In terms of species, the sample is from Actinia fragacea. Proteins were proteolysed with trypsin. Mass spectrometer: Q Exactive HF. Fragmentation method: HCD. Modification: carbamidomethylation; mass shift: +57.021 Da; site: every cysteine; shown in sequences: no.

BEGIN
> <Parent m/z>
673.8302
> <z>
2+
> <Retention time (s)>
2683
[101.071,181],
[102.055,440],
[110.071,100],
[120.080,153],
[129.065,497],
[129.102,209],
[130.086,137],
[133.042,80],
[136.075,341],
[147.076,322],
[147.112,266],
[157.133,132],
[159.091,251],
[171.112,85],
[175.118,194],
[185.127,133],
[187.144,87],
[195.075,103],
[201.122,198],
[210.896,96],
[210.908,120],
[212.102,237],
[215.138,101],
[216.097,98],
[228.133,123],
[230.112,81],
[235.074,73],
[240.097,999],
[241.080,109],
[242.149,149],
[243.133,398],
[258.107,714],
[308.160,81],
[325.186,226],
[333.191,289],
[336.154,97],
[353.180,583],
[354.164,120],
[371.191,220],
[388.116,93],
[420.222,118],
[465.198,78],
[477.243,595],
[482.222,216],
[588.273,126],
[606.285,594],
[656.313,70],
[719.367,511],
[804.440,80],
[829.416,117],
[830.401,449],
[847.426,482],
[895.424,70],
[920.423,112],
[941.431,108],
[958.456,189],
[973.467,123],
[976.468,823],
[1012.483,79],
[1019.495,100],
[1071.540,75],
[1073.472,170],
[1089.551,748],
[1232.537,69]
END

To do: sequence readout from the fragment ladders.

At charge 2+, a precursor m/z of 673.8302 gives a neutral mass of 1345.646 Da.

y ladder (C-terminus first), start = water + proton (19.018):
y1 147.112: +128.094 = K
y2 333.191: +186.079 = W
y3 420.222: +87.031 = S
y4 477.243: +57.021 = G
y5 606.285: +129.042 = E
y6 719.367: +113.082 = L/I
y7 847.426: +128.059 = Q
y8 976.468: +129.042 = E
y9 1089.551: +113.083 = L/I
Intact peptide (MH+) less the final y ion: 257.10 = perhaps A + W, or C(+57.02) + P, or E + Q (order unknown)

From the N-terminus, the b series, with one proton (1.007) as its origin:
b2 258.107: +257.100 = perhaps A + W, or C(+57.02) + P, or E + Q (order unknown)
b3 371.191: +113.084 = L/I

Sequence with mass gaps: {257.100}LEQLEGSWK. I and L are not distinguished.

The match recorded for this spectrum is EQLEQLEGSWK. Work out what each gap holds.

- EQ: calculated 257.101, observed 257.100
Its calculated mass is 1345.651 Da, and the precursor gives 1345.646.

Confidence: high
Labelled peaks: 147.112 (y1+); 333.191 (y2+); 420.222 (y3+); 477.243 (y4+); 606.285 (y5+); 719.367 (y6+); 847.426 (y7+); 976.468 (y8+); 1089.551 (y9+); 258.107 (b2+); 371.191 (b3+); 129.102 (y1-H2O+); 130.086 (y1-NH3+); 588.273 (y5-H2O+); 829.416 (y7-H2O+); 830.401 (y7-NH3+); 958.456 (y8-H2O+); 1071.540 (y9-H2O+); 240.097 (b2-H2O+); 241.080 (b2-NH3+); 353.180 (b3-H2O+); 354.164 (b3-NH3+); 482.222 (b4-H2O+); 102.055 (a1+); 230.112 (a2+); 215.138 (internal LE-CO); 242.149 (internal QL); 243.133 (internal LE); 101.071 (imm(Q)); 159.091 (imm(W))